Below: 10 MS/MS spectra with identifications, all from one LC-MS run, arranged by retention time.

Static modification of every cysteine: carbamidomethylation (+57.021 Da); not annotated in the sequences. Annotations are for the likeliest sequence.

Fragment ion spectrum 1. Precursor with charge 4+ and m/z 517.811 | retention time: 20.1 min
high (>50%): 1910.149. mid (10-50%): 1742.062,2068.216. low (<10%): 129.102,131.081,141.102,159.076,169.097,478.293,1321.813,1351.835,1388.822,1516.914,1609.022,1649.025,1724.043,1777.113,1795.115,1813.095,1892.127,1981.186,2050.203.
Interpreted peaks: 1388.82: y13, 1516.91: y14 +K, 1742.06: y16 +PK, 1813.10: y17 +A, 1910.15: y18 +P, 478.29: y18(4+), 1981.19: y19 +A, 159.08: b2 +SA, 1724.04: y16-H2O, 1892.13: y18-H2O, 131.08: a2, 2068.22: precursor, 141.10: int. AP-CO, 169.10: int. AP
Best candidate: SAPAPKKGSKKAVTKAQKKD, probability 90%
Share of listed intensity explained: 89%
Measured neutral mass: 2067.215 Da

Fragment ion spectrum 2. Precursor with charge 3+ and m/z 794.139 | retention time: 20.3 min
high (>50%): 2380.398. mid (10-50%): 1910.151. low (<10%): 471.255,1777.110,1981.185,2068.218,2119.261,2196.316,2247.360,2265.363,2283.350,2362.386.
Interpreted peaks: 1910.15: y18, 1981.19: y19 +A, 2068.22: y20 +S, 2196.32: y21 +K, 2283.35: y22 +S, 471.26: b5, 2119.26: b21, 2247.36: b22 +K, 2380.40: precursor
Best candidate: PSKSAPAPKKGSKKAVTKAQKKD, probability 90%
Share of listed intensity explained: 94%
Measured neutral mass: 2379.395 Da

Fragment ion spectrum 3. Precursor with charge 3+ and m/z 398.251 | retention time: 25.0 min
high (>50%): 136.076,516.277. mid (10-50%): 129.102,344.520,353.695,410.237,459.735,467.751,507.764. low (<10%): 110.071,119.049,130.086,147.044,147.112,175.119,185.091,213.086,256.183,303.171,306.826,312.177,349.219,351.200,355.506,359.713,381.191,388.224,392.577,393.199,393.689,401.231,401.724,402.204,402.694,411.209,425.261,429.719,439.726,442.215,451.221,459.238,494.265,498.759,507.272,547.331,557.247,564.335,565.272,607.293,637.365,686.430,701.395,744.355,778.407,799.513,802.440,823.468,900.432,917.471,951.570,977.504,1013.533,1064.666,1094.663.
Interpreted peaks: 147.11: y1 +K, 637.37: y5, 823.47: y7 +SV, 951.57: y8 +K, 1064.67: y9 +L, 129.10: y1-H2O, 130.09: y1-NH3, 359.71: y6-H2O(2+), 392.58: precursor-NH3(3+)
Best candidate: KLKSVSFKQK, probability 90%
Share of listed intensity explained: 7%
Organism: Homo sapiens
Measured neutral mass: 1191.731 Da

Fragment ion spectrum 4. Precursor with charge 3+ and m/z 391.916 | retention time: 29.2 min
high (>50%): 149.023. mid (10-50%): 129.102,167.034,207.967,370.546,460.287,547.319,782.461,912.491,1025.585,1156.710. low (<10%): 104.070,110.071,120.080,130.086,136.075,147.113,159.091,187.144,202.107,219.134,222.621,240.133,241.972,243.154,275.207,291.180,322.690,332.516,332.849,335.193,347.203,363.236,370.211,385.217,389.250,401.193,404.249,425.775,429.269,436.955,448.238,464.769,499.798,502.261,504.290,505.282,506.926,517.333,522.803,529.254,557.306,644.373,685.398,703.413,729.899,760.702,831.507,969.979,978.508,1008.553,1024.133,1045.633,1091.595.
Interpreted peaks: 147.11: y1 +K, 275.21: y2 +K, 404.25: y3 +E, 517.33: y4 +L, 703.41: y5 +W, 831.51: y6 +K, 1045.63: y8 +TL, 129.10: y1-H2O, 130.09: y1-NH3, 685.40: y5-H2O, 159.09: imm. W
Best candidate: KTLKWLEKK, probability 90%
Share of listed intensity explained: 18%
Organism: Homo sapiens
Measured neutral mass: 1172.726 Da

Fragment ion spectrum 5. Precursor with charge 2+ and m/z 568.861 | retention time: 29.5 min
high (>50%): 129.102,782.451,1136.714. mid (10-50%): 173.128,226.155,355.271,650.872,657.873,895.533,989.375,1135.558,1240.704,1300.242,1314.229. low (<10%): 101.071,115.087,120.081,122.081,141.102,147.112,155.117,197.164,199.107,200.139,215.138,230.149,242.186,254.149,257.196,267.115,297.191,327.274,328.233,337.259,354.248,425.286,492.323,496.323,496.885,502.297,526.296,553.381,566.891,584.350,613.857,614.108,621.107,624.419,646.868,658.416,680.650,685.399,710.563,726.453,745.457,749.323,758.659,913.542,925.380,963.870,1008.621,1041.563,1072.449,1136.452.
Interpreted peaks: 147.11: y1 +K, 584.35: y5, 685.40: y6 +T, 782.45: y7 +P, 895.53: y8 +I, 1008.62: y9 +I, 242.19: b2 +KI, 355.27: b3 +I, 129.10: y1-H2O, 337.26: b3-H2O, 327.27: a3, 1136.71: precursor
Best candidate: KIIPTPPRSK, probability 99%
Share of listed intensity explained: 46%
Organism: Homo sapiens
Measured neutral mass: 1135.707 Da

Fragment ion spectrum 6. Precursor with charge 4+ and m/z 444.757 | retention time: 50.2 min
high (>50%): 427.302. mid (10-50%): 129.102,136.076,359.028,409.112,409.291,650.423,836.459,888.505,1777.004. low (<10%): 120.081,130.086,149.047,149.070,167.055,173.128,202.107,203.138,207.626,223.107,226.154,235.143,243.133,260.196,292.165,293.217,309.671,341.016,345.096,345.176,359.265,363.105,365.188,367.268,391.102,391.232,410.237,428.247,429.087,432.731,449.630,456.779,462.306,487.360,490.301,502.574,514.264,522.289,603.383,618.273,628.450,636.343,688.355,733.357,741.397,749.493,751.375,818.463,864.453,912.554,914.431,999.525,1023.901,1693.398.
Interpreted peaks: 260.20: y2 +LK, 359.27: y3 +V, 487.36: y4 +K, 650.42: y5 +Y, 749.49: y6 +V, 912.55: y7 +Y, 456.78: y7(2+), 207.63: b3(2+) +RKE, 751.38: b6 +SYS, 864.45: b7 +I, 432.73: b7(2+), 514.26: b8(2+) +Y, 129.10: y1-H2O, 130.09: y1-NH3, 733.36: b6-H2O, 836.46: a7, 888.51: precursor(2+), 136.08: imm. Y
Best candidate: RKESYSIYVYKVLK, probability 99%
Share of listed intensity explained: 31%
Measured neutral mass: 1774.999 Da

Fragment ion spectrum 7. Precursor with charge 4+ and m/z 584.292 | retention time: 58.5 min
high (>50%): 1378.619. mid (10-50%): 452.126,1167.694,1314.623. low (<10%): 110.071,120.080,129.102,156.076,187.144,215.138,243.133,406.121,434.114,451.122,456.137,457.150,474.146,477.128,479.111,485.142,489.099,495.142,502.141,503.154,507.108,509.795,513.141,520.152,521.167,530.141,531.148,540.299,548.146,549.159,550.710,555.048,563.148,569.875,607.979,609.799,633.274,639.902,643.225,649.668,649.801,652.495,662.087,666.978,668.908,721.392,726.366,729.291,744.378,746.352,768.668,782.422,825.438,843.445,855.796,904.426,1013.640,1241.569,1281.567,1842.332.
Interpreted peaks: 156.08: y1 +H, 633.27: y5, 1281.57: y10, 1378.62: y11 +P, 746.35: y12(2+) +I, 215.14: b2 +TI, 744.38: b7, 843.45: b8 +V, 1314.62: y11-CH4SO, 540.30: b5-H2O, 726.37: b7-H2O, 825.44: b8-H2O, 187.14: a2, 243.13: int. LE, 110.07: imm. H, 120.08: imm. F
Best candidate: TILETGEVIPPM(ox)KEFPDQHH, probability 90%
Share of listed intensity explained: 50%
Organism: Homo sapiens
Measured neutral mass: 2333.139 Da

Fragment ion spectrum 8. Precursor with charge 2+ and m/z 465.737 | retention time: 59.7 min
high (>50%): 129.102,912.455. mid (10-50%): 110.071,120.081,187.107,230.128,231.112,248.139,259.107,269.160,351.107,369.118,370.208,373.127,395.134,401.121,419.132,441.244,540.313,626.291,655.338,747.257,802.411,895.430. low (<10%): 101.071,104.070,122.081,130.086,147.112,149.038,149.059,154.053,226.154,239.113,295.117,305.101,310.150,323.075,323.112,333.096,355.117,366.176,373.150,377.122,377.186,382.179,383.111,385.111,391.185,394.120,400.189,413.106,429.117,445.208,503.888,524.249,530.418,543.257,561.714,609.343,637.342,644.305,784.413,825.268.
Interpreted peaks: 269.16: y2 +HL, 370.21: y3 +T, 441.24: y4 +A, 540.31: y5 +V, 655.34: y6 +D, 802.41: y7 +F, 400.19: b7(2+), 259.11: b2-NH3, 373.15: b3-H2O, 543.26: b5-H2O, 644.31: b6-H2O, 391.19: b7-H2O(2+), 101.07: a1, 248.14: a2, 310.15: int. ATH, 110.07: imm. H, 120.08: imm. F
Best candidate: QFDVATHL, probability 99%
Share of listed intensity explained: 34%
Organism: Homo sapiens
Measured neutral mass: 929.459 Da

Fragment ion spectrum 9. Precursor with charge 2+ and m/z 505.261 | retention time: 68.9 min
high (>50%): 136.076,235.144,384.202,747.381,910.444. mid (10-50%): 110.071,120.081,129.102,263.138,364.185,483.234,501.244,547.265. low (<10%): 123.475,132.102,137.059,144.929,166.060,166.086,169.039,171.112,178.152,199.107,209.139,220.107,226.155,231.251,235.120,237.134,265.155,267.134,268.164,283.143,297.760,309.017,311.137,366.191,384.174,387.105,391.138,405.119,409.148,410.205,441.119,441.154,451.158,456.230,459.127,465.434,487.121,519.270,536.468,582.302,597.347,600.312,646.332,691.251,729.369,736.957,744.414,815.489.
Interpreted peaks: 166.09: y1 +F, 267.13: y2 +T, 364.19: y3 +P, 501.24: y4 +H, 600.31: y5 +V, 747.38: y6 +F, 910.44: y7 +Y, 263.14: b2 +VY, 410.21: b3 +F, 646.33: b5 +VH, 483.23: y4-H2O, 582.30: y5-H2O, 729.37: y6-H2O, 235.14: a2, 171.11: int. PT-CO, 199.11: int. PT, 209.14: int. VH-CO, 235.12: int. HP, 237.13: int. VH, 283.14: int. YF-CO, 311.14: int. YF, 384.20: int. FVH, 547.27: int. YFVH, 110.07: imm. H, 120.08: imm. F, 136.08: imm. Y
Best candidate: VYFVHPTF, probability 99%
Share of listed intensity explained: 85%
Organism: Homo sapiens
Measured neutral mass: 1008.507 Da

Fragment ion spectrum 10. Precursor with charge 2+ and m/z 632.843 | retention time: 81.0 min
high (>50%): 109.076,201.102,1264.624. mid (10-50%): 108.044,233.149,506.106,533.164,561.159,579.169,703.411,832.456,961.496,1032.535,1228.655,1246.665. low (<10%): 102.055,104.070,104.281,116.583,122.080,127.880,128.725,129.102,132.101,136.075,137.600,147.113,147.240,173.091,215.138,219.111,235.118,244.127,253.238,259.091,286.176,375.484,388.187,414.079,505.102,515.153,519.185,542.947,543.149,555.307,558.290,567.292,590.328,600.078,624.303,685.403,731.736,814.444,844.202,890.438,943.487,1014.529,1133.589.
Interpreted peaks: 132.10: y1 +L, 233.15: y2 +T, 235.12: b2 +HP, 590.33: b5 +LEL, 703.41: b6 +L, 832.46: b7 +E, 961.50: b8 +E, 1032.54: b9 +A, 1133.59: b10 +T, 567.29: b10(2+), 215.14: y2-H2O, 286.18: y3-H2O, 685.40: b6-H2O, 814.44: b7-H2O, 943.49: b8-H2O, 1014.53: b9-H2O, 558.29: b10-H2O(2+), 102.06: imm. E
Best candidate: HPLELLEEATL, probability 99%
Share of listed intensity explained: 34%
Organism: Homo sapiens
Measured neutral mass: 1263.671 Da

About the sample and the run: The sample originates from Homo sapiens. Sample details: strain: Jurkat; material: cells; health: T-cell acute lymphoblastic leukemia; treatment: lysis with sodium deoxycholate; dose: 0.25% (w/v); extract: HLA class I immunoprecipitation (W6/32); fraction: pooled odd fractions. No protease digestion was performed before the peptides were measured. MS used: Orbitrap Fusion Lumos.